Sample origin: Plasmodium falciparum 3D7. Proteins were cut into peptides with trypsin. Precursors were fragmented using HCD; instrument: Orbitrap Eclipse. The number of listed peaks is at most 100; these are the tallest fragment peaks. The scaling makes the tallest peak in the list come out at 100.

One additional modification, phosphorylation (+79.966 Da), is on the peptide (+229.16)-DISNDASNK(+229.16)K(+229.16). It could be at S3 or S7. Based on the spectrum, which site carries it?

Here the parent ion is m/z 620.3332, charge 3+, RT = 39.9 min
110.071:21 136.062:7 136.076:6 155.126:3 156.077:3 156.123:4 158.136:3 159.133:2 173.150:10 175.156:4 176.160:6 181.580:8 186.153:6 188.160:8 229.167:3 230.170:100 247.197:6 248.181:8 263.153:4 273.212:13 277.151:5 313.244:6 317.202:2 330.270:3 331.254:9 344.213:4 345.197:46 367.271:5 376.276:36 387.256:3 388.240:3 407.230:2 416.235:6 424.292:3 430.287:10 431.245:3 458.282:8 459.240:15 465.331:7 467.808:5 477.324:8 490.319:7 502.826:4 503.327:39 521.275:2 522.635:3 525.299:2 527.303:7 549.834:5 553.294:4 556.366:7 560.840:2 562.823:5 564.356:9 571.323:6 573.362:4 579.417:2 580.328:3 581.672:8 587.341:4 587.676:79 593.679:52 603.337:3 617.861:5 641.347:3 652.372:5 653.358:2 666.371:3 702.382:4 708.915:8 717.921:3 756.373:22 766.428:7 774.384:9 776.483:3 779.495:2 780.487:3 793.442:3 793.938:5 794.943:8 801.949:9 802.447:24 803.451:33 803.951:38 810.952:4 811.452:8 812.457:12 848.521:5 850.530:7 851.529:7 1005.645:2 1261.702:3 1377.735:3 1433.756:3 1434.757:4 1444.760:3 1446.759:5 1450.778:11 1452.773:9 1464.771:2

With the modification on S3 there is a fit to y4²⁺ at 467.808, y5²⁺ at 503.327 and y7²⁺ at 617.861; with it on S7 there is not. Localized to S3: (+229.16)-DIS(+79.97)NDASNK(+229.16)K(+229.16).

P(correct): 99%
Fragment ions:
m/z 230.170: cleaved tag
m/z 317.202: a1
m/z 345.197: b1
m/z 367.271: y2²⁺
m/z 376.276: y1
m/z 424.292: y3²⁺
m/z 430.287: a2
m/z 458.282: b2
m/z 467.808: y4²⁺
m/z 503.327: y5²⁺
m/z 527.303: b3-H3PO4
m/z 560.840: y6²⁺
m/z 587.676: p-H3PO4³⁺
m/z 617.861: y7²⁺
m/z 641.347: b4-H3PO4
m/z 652.372: y8-H3PO4²⁺
m/z 708.915: y9-H3PO4²⁺
m/z 756.373: b5-H3PO4
m/z 1005.645: y5